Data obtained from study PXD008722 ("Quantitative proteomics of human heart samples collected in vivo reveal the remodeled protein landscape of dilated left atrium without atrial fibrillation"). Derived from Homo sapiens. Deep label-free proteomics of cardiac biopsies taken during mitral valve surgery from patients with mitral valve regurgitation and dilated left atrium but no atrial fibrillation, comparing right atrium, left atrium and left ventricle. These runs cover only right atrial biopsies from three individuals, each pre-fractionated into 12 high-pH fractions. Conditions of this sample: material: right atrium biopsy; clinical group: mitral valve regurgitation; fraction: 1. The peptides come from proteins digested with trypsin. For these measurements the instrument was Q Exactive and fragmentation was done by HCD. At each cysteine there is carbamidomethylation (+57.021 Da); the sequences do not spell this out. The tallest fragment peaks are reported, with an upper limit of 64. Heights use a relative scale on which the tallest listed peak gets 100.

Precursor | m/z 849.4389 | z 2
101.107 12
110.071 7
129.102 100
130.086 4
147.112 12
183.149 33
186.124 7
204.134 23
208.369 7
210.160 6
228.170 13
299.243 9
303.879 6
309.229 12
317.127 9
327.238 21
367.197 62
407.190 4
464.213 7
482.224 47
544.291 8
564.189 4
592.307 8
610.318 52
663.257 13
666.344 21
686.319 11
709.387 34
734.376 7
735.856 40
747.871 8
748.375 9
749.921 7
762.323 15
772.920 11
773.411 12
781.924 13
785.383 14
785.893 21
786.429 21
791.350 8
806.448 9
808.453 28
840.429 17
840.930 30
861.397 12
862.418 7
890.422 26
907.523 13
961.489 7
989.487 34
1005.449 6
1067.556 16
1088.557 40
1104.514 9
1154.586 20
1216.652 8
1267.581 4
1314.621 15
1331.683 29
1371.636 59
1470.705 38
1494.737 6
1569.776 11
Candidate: KVVGCSCVVVKDYGK - 99%
Mods: only the fixed ones
Mass error: -0.5 ppm
Explained intensity: 81%
Bonds covered: 14 of 14
Source protein: Small ribosomal subunit protein eS12 (RPS12, P25398)
Protein positions: 102-116
Measured neutral mass: 1696.863 Da
Residues the ladder does not order: none
Fragment ions: [(101.107, "a1"), (129.102, "y1-H2O"), (130.086, "y1-NH3"), (147.112, "y1"), (186.124, "y2-H2O"), (204.134, "y2"), (210.160, "b2-H2O"), (228.170, "b2"), (299.243, "a3"), (309.229, "b3-H2O"), (317.127, "VGC internal"), (327.238, "b3"), (367.197, "y3"), (407.190, "KDY internal"), (464.213, "y4-H2O"), (482.224, "y4"), (544.291, "b5"), (592.307, "y5-H2O"), (610.318, "y5"), (666.344, "b12²⁺"), (686.319, "y12²⁺"), (709.387, "y6"), (735.856, "y13²⁺"), (747.871, "b13²⁺"), (748.375, "b13²⁺ iso1"), (785.383, "y14²⁺"), (791.350, "b7"), (808.453, "y7"), (840.429, "prec-H2O²⁺"), (840.930, "prec-NH3²⁺"), (890.422, "b8"), (907.523, "y8"), (961.489, "a9"), (989.487, "b9"), (1067.556, "y9"), (1088.557, "b10"), (1154.586, "y10"), (1216.652, "b11"), (1314.621, "y11"), (1331.683, "b12"), (1371.636, "y12"), (1470.705, "y13"), (1494.737, "b13"), (1569.776, "y14")]